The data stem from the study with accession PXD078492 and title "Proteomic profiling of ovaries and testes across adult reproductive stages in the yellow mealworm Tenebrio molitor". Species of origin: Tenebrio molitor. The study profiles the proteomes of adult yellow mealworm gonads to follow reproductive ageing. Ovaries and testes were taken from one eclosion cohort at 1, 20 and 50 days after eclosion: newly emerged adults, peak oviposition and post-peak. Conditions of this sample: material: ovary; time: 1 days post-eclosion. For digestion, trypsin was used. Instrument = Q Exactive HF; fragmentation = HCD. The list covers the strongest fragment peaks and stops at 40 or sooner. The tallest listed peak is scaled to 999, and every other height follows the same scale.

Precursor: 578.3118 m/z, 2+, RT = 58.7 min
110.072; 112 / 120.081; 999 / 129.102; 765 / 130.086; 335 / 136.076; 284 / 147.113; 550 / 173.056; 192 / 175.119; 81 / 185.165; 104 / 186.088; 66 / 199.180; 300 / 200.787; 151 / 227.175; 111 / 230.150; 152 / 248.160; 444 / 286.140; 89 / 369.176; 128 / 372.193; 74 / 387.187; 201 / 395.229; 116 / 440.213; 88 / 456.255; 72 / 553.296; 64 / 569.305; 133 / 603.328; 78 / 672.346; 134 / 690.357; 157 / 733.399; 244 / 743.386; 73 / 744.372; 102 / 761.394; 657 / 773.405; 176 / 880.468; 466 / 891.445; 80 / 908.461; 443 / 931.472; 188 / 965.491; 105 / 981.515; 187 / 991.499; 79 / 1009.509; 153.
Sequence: RGEIFSAFTK [99%]
PTMs: none
Formula: C53H82N14O15
Precursor error: +0.6 ppm
Share of listed intensity explained: 73%
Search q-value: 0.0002
Fragment ions:
ion	m/z
imm(F)	120.081
y(1)-H2O	129.102
b(7)	761.394
y(1)	147.113
a(8)	880.468
y(2)	248.160
b(8)	908.461
y(1)-NH3	130.086
a(7)	733.399
a(9)	981.515
b(6)	690.357
b(9)	1009.509
y(2)-H2O	230.150
b(6)-H2O	672.346
prec-H2O^2	569.305
y(3)	395.229
b(7)-NH3	744.372
b(9)-H2O	991.499
b(5)	603.328
b(7)-H2O^2	372.193
b(7)-H2O	743.386
b(4)	456.255
y(5)	553.296